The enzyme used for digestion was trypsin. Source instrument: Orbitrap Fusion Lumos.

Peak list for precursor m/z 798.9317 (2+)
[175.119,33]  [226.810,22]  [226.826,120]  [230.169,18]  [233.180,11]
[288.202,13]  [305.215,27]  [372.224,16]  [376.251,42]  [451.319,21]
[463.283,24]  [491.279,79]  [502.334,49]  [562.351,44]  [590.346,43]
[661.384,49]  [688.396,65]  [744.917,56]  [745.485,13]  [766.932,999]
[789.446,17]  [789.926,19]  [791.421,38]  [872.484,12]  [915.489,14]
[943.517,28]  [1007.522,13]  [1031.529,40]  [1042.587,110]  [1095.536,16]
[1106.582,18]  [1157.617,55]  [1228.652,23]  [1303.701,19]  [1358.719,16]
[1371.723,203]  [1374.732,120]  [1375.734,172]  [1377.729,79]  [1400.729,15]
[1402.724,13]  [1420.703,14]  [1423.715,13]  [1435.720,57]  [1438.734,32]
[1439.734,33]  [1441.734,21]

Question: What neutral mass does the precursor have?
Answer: In daltons, 1595.849, from (m/z − 1.00728) × 2.

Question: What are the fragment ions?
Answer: [(175.119, "y1"), (288.202, "y2"), (502.334, "y4"), (688.396, "y6"), (789.446, "y7"), (1007.522, "y9"), (1106.582, "y10"), (376.251, "b1"), (491.279, "b2"), (590.346, "b3"), (661.384, "b4"), (1095.536, "b8"), (372.224, "y3-NH3"), (872.484, "y8-CH4SO"), (943.517, "y9-CH4SO"), (1042.587, "y10-CH4SO"), (1157.617, "y11-CH4SO"), (1031.529, "b8-CH4SO"), (463.283, "a2"), (562.351, "a3"), (766.932, "p-CH4SO++"), (789.926, "p-H2O++"), (305.215, "tag ion")]

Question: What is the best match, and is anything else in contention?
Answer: (+304.21)-ADVAM(+15.99)TGEITLR (secure, 99%)

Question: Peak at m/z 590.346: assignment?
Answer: The peak at m/z 590.346 belongs to b3, i.e. the first 3 residues (ADV), charge 1+.

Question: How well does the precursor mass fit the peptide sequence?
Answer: Error -1.6 ppm vs. calculated m/z 798.9330.

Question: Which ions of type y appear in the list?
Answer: y1, y2, y4, y6, y7, y9 and y10.